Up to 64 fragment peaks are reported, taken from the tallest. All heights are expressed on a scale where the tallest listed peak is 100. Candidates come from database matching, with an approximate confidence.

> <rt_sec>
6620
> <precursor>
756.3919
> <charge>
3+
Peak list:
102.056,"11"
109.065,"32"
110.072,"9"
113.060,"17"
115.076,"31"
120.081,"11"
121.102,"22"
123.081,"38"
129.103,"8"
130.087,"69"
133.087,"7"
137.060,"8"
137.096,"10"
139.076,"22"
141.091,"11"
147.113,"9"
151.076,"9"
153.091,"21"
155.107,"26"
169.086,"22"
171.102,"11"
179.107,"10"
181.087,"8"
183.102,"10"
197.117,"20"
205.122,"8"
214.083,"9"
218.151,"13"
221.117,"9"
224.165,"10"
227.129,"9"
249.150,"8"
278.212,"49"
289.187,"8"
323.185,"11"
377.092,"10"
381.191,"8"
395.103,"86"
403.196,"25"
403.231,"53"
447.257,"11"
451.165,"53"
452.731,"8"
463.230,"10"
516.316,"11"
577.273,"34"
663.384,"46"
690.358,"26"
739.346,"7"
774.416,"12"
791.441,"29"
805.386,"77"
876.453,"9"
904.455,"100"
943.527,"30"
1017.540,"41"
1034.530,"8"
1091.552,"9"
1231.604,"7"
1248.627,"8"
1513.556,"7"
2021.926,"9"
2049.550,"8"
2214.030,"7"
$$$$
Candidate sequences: {"[+43.0058]-LGEHNIKVLEGNEQFINAAK": "highly likely"}
Mods: carbamylation on the N-terminus
Elemental formula: C99H159N29O32
Theoretical neutral mass: 2266.1706 Da
From protein: Trypsin-3 (PRSS3, P35030)
Residues: 130-149
Order taken from the database: L1-E10, N12-E13
Annotation:
y1-NH3 130.09
y4 403.23
y6 663.38
y7 791.44
y2 218.15
y7-NH3 774.42
imm(F) 120.08
y5 516.32
imm(E) 102.06
y10 1091.55
imm(H) 110.07
y1 147.11
y3 289.19
a1 129.10
y9 1034.53

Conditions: The biological material was derived from Homo sapiens. Recorded for this sample: strain: Kit225; material: T-cells; silac mix: unstimulated (light), IL-2 5 min (medium), IL-15 5 min (heavy); method: triple SILAC, Q Exactive; extract: phosphotyrosine immunoprecipitation. Digestion: trypsin. Peptides were fragmented with HCD.